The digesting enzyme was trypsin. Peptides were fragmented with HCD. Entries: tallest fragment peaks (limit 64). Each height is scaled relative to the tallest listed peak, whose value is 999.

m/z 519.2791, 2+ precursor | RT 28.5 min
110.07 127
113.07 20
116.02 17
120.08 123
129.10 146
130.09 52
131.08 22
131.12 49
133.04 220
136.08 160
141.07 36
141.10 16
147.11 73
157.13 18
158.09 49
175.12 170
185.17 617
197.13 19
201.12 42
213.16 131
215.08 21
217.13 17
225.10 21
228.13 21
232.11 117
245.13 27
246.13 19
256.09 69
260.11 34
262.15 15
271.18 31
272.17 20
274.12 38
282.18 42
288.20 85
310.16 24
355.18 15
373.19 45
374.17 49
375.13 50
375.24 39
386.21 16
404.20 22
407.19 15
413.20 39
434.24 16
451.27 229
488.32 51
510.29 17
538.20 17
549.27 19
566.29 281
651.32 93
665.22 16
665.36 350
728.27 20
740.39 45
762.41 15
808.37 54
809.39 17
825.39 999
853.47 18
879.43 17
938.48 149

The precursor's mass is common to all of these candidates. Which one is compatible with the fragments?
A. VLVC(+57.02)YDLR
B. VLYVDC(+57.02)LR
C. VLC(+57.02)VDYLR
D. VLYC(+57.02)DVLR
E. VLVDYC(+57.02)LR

VLC(+57.02)VDYLR, labeled C. b and y ion matches: 7 for A, 6 for B, 10 for C, 6 for D and 6 for E.

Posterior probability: 99%
Peak annotations:
133.04,imm C(cam)
136.08,imm Y
158.09,y_1-NH3
175.12,y_1
185.17,a_2
213.16,b_2
232.11,internal-C(+57.02)V-CO
246.13,internal-LC(+57.02)-CO
260.11,internal-C(+57.02)V
271.18,y_2-NH3
274.12,internal-LC(+57.02)
288.20,y_2
355.18,b_3-H2O
373.19,b_3
375.13,internal-C(+57.02)VD
404.20,y_6-H2O++
413.20,y_6++
434.24,y_3-NH3
451.27,y_3
538.20,internal-C(+57.02)VDY
566.29,y_4
665.36,y_5
808.37,y_6-NH3
825.39,y_6
938.48,y_7